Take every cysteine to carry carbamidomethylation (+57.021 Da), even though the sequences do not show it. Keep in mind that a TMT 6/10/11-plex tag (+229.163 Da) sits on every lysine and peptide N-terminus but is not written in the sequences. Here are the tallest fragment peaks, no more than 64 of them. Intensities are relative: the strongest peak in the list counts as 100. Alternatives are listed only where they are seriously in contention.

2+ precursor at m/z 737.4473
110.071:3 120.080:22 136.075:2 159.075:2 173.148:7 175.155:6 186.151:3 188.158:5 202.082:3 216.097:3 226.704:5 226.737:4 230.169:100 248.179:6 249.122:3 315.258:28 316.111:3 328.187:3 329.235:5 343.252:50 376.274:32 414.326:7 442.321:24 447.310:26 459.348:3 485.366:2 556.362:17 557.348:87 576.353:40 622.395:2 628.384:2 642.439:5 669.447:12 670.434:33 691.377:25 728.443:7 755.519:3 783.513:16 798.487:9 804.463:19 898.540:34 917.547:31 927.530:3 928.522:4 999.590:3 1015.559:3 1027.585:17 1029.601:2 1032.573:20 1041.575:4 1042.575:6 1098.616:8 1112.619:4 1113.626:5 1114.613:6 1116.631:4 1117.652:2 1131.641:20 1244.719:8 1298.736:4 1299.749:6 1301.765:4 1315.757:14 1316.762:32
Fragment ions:
376.274: y1
447.310: y2
576.353: y3
691.377: y4
804.463: y5
917.547: y6
1032.573: y7
1131.641: y8
343.252: b1
442.321: b2
557.348: b3
670.434: b4
783.513: b5
898.540: b6
1027.585: b7
1098.616: b8
1113.626: y8-18
1114.613: y8-17
315.258: a1
414.326: a2
642.439: a4
755.519: a5
999.590: a7
728.443: parent-18^2
316.111: internal DEA
328.187: internal VDL
230.169: whole tag
Proposed peptide: LVDLLDEAK
Est. probability: 99%
Other candidates: none
Mods: only the fixed ones; Formula: C61[13C]8H118N12[15N]2O20; Calculated monoisotopic mass: 1472.8856 Da; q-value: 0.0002; Observed mass: 1472.880 Da

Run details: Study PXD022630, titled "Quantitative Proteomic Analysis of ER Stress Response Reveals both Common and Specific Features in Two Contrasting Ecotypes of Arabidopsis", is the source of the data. Source species: Arabidopsis thaliana. Recorded for this sample: material: whole seedlings. Enzymatic digestion was performed using trypsin. Spectra were recorded on Q Exactive using HCD fragmentation.